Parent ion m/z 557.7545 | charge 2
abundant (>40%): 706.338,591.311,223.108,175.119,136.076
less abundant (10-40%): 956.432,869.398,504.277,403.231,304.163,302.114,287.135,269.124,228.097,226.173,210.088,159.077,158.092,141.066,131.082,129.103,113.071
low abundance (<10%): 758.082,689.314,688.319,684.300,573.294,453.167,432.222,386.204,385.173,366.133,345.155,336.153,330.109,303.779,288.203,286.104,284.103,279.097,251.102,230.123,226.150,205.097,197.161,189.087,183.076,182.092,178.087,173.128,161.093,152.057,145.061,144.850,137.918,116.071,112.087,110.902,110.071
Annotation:
ion	m/z
y1	175.119
y2	304.163
y3	403.231
y4	504.277
y5	591.311
y6	706.338
y7	869.398
y8	956.432
b2	159.077
y1-NH3	158.092
y2-NH3	287.135
y3-NH3	386.204
y5-H2O	573.294
y6-NH3	689.314
y6-NH3^2	345.155
b2-H2O	141.066
b3-H2O	228.097
a2	131.082
int(TS-CO)	161.093
int(TS)	189.087
int(SY-CO)	223.108
int(SY)	251.102
int(YD)	279.097
int(SYD)	366.133
imm R-NH3	112.087
imm Y	136.076
Best match: GTSYDSTVER [0.99]
Mods: none; Molecular formula: C45H71N13O20; Error: +0.6 ppm; Intensity explained: 74%; Bonds covered: 8 of 9; Measured neutral mass: 1113.494 Da; Residues the ladder does not order: G1-T2

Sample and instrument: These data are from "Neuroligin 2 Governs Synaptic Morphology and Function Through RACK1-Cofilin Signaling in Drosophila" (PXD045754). This one is from Drosophila melanogaster. Recorded for this sample: extract: affinity pull-down. The proteins underwent trypsin digestion. Data were collected with HCD fragmentation on Q Exactive.